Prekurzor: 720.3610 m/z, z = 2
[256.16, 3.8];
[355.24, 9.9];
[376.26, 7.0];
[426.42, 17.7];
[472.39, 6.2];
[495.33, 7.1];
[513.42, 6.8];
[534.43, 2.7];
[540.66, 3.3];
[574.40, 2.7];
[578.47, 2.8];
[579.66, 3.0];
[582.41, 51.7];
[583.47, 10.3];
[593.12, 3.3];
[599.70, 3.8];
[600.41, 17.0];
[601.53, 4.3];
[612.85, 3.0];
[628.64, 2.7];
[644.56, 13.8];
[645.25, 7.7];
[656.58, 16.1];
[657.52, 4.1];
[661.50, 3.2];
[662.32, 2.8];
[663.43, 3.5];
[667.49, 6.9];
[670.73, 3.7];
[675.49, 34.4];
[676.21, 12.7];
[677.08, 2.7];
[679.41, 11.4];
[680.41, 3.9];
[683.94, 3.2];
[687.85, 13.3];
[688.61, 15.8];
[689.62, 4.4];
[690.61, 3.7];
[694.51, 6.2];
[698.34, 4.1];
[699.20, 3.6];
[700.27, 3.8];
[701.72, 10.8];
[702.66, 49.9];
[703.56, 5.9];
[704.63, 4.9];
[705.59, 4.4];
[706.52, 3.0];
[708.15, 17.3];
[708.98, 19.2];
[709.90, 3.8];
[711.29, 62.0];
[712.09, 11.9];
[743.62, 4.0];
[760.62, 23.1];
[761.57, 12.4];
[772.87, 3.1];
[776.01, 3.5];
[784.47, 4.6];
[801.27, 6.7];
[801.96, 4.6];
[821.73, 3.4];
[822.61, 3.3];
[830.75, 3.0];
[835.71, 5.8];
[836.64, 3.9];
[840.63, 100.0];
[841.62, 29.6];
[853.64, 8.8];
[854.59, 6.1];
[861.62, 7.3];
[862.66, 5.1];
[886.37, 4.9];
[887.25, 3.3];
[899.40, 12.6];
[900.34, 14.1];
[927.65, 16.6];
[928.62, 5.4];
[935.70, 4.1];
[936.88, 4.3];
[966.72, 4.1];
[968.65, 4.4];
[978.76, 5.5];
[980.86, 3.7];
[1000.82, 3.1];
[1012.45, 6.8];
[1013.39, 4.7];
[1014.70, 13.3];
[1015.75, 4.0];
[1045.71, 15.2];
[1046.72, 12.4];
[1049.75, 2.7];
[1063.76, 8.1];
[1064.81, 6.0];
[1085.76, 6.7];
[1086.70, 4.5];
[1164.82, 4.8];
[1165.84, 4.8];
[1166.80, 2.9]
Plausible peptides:
  (ac)-AAAVASSPSPSPAER: 99%
Mods: acetylation on the N-terminus | Elemental formula: C60H98N18O23 | Theoretical neutral mass: 1438.7052 Da | Error: +1.5 ppm | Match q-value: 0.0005 | Precursor neutral mass: 1438.707 Da
Identified fragments: 472.39 y4; 656.58 y6; 743.62 y7; 840.63 y8; 927.65 y9; 1014.70 y10; 1085.76 y11; 355.24 b4; 426.42 b5; 513.42 b6; 600.41 b7; 784.47 b9; 968.65 b11; 495.33 b6-H2O; 582.41 b7-H2O; 679.41 b8-H2O; 853.64 a10; 711.29 prec-H2O++; 583.47 b7-H2O 13C; 601.53 b7 13C; 657.52 y6 13C; 680.41 b8-H2O 13C; 841.62 y8 13C; 928.62 y9 13C; 1015.75 y10 13C; 1086.70 y11 13C

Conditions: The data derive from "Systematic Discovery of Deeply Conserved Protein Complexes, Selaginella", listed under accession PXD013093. Sample origin: Selaginella moellendorffii. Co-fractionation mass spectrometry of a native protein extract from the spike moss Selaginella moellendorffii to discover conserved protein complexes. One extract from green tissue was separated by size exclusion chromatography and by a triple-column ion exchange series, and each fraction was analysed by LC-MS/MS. Experimental condition: run type: fraction series; material: green tissue; extract: native protein extract, size exclusion chromatography; fraction: SEC fraction 23. The proteins had been digested by trypsin. What were the spectra measured on? Orbitrap Fusion Lumos. Fragment masses are of low resolution, good to about 0.5 m/z.